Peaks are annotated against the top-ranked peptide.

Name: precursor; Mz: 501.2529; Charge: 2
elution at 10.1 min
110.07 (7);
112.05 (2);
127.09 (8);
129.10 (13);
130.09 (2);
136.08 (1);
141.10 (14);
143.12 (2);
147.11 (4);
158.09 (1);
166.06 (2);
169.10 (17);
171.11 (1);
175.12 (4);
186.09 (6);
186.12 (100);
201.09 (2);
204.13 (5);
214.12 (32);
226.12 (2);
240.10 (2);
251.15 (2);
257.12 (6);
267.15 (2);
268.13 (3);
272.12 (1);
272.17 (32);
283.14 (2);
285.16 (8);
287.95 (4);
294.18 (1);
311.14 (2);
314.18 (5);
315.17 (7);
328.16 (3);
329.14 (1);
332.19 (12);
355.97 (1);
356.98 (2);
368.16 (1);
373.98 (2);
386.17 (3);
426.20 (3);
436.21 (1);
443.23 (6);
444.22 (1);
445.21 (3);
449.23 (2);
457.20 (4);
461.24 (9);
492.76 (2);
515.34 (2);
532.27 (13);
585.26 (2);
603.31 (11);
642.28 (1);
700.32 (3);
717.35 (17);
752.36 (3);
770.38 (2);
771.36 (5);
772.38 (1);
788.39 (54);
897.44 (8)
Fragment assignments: 129.10 (y1-H2O), 130.09 (y1-NH3), 143.12 (int(VA-CO)), 147.11 (y1), 158.09 (int(AN-CO)), 171.11 (int(VA)), 186.09 (int(AN)), 186.12 (a2), 201.09 (int(AE)), 204.13 (y2), 214.12 (b2), 257.12 (int(ANA)), 267.15 (b3-H2O), 268.13 (b3-NH3), 272.12 (int(AAE)), 285.16 (b3), 311.14 (int(AEQ-H2O)), 314.18 (y3-H2O), 315.17 (y3-NH3), 328.16 (int(ANAA)), 329.14 (int(AEQ)), 332.19 (y3), 386.17 (int(NAAE)), 443.23 (y4-H2O), 461.24 (y4), 532.27 (y5), 603.31 (y6), 700.32 (y7-NH3), 717.35 (y7), 770.38 (y8-H2O), 771.36 (y8-NH3), 788.39 (y8)
Suggested sequence: NVANAAEQGK, 99%
Explained intensity: 71%; Backbone bonds with an ion: 8 of 9; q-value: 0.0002; Order taken from the database: N1-V2

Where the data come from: Cleavage enzyme: trypsin. The mass spectrometer used was Q Exactive, with HCD as the fragmentation method.